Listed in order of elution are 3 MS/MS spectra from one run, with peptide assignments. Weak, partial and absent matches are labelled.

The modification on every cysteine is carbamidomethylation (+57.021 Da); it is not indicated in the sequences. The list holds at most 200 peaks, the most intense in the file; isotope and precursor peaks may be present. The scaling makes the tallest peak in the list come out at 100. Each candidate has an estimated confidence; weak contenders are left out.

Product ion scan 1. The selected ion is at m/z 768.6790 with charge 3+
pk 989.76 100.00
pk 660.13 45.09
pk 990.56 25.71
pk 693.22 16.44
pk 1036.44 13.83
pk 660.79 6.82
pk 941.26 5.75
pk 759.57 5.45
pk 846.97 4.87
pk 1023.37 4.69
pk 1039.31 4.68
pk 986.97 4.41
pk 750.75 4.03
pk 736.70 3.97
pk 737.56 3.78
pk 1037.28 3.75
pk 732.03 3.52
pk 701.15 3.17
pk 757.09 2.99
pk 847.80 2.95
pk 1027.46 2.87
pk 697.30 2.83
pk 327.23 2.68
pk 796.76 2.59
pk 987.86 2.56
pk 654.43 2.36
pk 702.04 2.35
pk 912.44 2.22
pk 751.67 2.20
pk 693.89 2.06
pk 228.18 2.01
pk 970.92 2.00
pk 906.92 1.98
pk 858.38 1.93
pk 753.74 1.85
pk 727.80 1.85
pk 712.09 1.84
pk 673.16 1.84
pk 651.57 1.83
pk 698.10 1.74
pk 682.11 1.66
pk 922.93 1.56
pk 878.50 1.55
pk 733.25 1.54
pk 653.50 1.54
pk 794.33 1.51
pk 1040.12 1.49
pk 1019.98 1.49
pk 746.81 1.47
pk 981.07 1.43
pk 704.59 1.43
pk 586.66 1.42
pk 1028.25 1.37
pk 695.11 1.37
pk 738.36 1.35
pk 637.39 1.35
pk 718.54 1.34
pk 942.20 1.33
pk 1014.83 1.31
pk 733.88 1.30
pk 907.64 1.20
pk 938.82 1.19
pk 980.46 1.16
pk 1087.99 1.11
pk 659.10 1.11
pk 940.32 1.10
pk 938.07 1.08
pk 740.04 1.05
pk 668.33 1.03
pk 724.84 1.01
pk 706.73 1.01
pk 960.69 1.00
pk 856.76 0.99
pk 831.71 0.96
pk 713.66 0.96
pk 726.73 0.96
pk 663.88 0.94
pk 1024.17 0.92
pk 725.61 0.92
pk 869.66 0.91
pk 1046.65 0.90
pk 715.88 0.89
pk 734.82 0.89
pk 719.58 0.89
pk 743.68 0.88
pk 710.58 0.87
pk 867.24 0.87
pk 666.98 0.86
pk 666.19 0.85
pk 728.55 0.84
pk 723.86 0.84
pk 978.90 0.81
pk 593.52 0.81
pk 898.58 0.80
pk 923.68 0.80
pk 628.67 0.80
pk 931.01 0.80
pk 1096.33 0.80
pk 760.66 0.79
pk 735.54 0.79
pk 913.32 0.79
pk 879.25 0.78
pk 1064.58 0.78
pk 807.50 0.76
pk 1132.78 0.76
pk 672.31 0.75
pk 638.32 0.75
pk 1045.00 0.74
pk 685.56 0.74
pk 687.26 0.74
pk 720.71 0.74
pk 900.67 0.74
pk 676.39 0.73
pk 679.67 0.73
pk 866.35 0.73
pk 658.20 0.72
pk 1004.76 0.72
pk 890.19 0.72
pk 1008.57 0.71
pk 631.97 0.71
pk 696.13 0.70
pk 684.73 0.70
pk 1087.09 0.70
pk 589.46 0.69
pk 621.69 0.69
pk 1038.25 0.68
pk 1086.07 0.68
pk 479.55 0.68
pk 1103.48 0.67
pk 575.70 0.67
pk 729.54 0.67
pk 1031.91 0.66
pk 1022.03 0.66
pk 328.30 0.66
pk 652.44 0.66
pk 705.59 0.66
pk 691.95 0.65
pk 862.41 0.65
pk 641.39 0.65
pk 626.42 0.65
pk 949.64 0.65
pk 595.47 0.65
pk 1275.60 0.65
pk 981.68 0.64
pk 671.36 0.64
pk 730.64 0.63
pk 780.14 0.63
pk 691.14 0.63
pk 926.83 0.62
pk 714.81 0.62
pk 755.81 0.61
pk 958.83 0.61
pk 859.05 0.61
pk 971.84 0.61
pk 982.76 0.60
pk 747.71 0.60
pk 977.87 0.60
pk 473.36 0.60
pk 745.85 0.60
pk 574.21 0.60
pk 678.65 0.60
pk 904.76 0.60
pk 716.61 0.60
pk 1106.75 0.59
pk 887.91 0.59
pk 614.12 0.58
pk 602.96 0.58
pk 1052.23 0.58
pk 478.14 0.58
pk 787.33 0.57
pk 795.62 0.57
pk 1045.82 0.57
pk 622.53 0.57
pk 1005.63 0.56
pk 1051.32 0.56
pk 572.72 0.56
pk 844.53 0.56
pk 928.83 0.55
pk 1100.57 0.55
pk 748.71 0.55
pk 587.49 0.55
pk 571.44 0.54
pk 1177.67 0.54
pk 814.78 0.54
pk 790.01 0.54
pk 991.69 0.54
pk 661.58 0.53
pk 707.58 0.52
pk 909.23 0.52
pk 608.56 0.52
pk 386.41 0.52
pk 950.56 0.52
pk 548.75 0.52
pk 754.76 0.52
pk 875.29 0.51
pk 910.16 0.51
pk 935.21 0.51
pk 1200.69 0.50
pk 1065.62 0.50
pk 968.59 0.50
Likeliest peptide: LNVPGMTECPSCGEMKLSHR(cit)
Confidence: 25%
Competing matches: other (75%)
Measured neutral mass: 2303.015 Da
Ion assignments: y12++ = 732.03; y14++ = 846.97; y15++ = 912.44; y17++ = 989.76; y17+++ = 660.13; y18++ = 1039.31; b2+ = 228.18; b3+ = 327.23; y18+++ or b13-H2O++ = 693.22

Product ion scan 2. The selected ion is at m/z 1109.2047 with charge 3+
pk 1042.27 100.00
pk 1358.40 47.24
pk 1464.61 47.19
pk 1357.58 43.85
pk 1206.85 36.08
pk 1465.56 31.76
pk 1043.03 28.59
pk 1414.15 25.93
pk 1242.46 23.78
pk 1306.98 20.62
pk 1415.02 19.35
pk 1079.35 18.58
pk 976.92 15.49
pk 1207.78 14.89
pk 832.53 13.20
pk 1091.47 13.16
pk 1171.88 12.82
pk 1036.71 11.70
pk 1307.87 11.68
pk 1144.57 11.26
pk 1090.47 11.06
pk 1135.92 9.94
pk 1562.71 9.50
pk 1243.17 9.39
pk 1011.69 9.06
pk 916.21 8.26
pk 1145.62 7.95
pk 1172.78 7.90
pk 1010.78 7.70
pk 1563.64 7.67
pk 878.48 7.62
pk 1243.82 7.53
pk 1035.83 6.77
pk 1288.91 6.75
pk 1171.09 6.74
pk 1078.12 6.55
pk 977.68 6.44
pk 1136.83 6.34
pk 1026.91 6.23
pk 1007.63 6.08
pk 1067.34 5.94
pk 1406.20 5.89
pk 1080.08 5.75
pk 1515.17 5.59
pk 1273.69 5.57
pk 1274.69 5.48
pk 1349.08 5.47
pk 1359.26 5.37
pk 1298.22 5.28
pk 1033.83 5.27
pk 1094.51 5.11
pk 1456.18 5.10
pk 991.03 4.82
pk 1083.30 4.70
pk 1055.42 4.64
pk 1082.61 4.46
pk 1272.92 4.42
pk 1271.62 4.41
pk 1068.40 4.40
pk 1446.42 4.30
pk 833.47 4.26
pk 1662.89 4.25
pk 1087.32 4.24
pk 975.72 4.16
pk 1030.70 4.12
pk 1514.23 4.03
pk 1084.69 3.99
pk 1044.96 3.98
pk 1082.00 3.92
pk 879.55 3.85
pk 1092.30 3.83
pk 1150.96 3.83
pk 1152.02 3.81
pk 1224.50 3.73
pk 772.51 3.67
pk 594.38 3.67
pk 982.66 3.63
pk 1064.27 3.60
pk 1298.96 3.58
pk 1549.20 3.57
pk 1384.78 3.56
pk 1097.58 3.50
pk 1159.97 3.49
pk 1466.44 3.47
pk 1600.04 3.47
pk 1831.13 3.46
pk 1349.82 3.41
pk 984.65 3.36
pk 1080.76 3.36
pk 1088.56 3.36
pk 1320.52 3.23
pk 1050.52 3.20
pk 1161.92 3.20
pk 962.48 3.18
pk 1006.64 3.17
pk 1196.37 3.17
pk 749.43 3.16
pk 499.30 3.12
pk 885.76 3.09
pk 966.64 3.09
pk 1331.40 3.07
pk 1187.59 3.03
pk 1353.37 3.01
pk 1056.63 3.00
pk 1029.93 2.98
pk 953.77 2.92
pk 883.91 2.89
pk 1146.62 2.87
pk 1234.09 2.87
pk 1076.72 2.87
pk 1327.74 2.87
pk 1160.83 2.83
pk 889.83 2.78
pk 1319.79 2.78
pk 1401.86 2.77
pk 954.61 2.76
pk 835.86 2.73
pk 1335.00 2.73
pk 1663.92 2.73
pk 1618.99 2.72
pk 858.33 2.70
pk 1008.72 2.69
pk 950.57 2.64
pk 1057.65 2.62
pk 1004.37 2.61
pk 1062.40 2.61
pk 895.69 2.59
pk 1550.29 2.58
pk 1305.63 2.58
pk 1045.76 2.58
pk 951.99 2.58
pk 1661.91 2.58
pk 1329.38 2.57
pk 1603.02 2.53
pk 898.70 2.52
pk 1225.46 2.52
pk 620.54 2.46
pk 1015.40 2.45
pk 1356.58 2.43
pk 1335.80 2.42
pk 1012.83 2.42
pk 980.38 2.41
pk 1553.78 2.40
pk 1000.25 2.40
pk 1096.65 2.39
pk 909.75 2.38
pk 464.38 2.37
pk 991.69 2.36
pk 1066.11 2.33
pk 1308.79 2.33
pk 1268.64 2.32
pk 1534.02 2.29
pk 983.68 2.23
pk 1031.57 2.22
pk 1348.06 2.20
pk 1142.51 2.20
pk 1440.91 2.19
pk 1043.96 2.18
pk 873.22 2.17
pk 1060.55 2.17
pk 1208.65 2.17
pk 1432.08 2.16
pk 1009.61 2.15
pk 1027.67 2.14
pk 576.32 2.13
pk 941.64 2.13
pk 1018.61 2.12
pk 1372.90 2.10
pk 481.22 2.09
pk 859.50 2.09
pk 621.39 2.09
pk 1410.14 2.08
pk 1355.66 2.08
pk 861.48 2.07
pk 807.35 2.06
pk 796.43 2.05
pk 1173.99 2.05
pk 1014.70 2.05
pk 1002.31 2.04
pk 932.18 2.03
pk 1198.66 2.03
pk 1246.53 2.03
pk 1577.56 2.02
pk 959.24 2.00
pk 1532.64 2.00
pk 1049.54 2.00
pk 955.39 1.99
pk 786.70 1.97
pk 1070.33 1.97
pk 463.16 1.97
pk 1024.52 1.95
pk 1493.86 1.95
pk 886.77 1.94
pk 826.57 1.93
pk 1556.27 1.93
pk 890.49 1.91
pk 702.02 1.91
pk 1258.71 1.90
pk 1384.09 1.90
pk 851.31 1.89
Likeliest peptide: no confident match
Measured neutral mass: 3324.592 Da

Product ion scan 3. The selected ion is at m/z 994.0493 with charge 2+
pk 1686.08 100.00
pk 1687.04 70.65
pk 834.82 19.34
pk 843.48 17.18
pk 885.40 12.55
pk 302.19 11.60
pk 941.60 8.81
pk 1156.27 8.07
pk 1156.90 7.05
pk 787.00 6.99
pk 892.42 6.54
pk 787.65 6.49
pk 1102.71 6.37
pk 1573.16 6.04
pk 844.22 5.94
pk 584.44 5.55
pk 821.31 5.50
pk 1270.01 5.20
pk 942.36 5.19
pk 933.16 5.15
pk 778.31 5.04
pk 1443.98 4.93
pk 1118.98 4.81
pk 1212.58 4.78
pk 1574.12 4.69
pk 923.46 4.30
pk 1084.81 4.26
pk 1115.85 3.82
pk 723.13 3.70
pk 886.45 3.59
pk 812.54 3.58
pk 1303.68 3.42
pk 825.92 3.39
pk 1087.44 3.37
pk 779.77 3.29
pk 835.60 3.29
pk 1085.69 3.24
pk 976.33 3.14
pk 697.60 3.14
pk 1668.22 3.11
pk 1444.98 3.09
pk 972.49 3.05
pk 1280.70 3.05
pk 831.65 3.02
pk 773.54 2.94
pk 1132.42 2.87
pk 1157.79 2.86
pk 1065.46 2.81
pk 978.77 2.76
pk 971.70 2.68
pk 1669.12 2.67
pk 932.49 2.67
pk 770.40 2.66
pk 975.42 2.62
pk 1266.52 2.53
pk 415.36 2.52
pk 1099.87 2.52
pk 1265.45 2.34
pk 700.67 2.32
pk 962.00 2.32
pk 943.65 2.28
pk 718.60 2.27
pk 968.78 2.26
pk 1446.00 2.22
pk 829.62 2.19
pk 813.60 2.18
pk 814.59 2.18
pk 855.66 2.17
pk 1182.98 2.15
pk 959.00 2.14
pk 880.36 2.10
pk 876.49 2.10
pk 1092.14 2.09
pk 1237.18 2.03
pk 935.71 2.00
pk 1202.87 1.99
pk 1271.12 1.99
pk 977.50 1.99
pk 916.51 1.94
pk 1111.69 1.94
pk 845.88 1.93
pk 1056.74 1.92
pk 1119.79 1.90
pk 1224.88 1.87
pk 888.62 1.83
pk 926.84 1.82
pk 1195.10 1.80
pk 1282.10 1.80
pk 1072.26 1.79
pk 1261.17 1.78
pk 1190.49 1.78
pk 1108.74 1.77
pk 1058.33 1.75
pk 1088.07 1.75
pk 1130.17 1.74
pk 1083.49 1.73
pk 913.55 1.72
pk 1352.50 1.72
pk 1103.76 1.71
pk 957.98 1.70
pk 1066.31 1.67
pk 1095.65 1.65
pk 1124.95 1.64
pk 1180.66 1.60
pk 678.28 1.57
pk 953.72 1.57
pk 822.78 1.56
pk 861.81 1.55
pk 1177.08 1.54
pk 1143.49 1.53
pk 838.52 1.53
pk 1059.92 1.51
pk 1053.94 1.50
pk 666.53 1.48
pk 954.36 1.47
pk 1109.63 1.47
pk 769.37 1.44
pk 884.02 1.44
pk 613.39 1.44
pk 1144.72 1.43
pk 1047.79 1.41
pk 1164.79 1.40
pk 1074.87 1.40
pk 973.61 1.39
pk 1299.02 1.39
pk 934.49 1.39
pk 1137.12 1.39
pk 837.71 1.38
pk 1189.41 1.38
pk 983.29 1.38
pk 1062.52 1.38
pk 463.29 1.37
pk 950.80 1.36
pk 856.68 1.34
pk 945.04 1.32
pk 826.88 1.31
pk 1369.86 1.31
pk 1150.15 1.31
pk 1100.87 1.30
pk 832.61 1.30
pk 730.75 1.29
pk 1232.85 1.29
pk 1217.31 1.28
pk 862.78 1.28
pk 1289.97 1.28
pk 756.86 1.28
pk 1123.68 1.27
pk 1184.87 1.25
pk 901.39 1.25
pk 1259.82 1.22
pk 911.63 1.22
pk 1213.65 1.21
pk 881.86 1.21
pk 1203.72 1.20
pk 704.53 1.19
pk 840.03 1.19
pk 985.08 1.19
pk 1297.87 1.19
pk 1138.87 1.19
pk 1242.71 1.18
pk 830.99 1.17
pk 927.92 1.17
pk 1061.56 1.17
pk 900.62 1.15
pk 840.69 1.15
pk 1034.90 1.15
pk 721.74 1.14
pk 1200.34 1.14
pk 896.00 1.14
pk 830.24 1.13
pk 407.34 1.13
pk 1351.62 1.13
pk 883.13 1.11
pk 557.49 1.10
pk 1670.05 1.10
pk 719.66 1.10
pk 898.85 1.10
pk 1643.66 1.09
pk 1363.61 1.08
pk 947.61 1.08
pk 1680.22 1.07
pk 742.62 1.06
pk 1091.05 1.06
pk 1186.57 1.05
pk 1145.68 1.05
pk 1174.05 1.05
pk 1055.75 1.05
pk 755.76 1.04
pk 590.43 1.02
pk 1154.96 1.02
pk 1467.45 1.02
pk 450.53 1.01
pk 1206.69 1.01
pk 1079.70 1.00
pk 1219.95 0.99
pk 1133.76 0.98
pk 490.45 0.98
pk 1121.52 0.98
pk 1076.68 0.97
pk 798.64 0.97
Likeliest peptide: LQFTDILGTIKNVEIPVS
Confidence: 99%
Mods: none; Backbone bonds with an ion: 8 of 17; Taxon: Bacillus subtilis; Measured neutral mass: 1986.084 Da
Ion assignments: y3+ = 302.19; y4+ = 415.36; y8+ = 885.40; y10+ = 1099.87; y11+ = 1156.90; b6+ = 718.60; b7+ = 831.65; b10+ = 1102.71; b13+ = 1443.98; b14+ = 1573.16; b15+ = 1686.08; b15++ = 843.48; b17++ = 941.60; b7-NH3+ = 814.59; b9-H2O+ = 971.70; b10-H2O+ = 1084.81; b15-H2O++ = 834.82; b6+ M+1 = 719.66; b7+ M+1 = 832.61; y8+ M+1 = 886.45; y10+ M+1 = 1100.87; b10+ M+1 = 1103.76; y11+ M+1 = 1157.79; b13+ M+1 = 1444.98; b14+ M+1 = 1574.12; b15+ M+1 = 1687.04

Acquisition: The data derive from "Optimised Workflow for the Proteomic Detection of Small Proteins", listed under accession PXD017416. The biological source of the sample is Bacillus subtilis subsp. subtilis str. 168. Sample details: strain: 168 trp+; material: cells (intracellular proteins); extract: Arg-C digest; method: LTQ Orbitrap Elite, CID. Precursor fragmentation: CID. Fragment m/z values are accurate only to about 0.5.